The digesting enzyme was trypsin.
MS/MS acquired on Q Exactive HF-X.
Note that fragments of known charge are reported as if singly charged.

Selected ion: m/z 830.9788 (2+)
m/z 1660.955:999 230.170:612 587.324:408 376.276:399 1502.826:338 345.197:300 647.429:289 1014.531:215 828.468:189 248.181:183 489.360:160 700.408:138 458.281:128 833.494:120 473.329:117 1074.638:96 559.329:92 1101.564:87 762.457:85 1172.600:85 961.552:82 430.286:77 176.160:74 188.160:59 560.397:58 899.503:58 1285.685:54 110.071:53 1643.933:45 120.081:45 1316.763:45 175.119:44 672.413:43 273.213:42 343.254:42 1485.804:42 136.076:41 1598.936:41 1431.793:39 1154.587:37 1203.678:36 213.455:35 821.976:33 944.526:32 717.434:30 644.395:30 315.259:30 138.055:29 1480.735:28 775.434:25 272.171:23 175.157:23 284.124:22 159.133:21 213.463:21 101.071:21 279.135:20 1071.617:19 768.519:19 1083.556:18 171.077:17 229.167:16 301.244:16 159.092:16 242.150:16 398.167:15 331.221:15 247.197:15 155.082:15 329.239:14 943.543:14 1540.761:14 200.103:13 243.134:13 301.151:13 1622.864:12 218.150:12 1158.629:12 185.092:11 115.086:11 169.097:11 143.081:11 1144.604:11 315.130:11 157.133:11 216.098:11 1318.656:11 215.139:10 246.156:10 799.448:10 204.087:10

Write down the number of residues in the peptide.
A total of 11 residues.

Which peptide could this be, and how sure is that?
#1 [TMT6plex]-DLELQADSAIK[TMT6plex]: 99%

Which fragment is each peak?
mz,ion
101.071,imm(Q)
200.103,int(QA)
215.139,int(LE-CO)
230.170,tag ion
242.150,int(LQ)
243.134,int(LE)
315.130,int(QAD)
345.197,b1
376.276,y1
430.286,a2
458.281,b2
489.360,y2
559.329,a3
560.397,y3
587.324,b3
647.429,y4
672.413,a4
700.408,b4
762.457,y5
821.976,parent-H2O^2+
828.468,b5
833.494,y6
899.503,b6
943.543,y7-H2O
944.526,y7-NH3
961.552,y7
1014.531,b7
1074.638,y8
1083.556,b8-H2O
1101.564,b8
1144.604,a9
1154.587,b9-H2O
1172.600,b9
1203.678,y9
1285.685,b10
1316.763,y10
1660.955,parent

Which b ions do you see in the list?
b1, b2, b3, b4, b5, b6, b7, b8, b9 and b10.

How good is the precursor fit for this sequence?
Against the calculated m/z of 830.9797, the error is -1.1 ppm.

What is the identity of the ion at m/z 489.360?
m/z 489.360 is due to y2, that is, the last 2 residues (IK), charge 1+.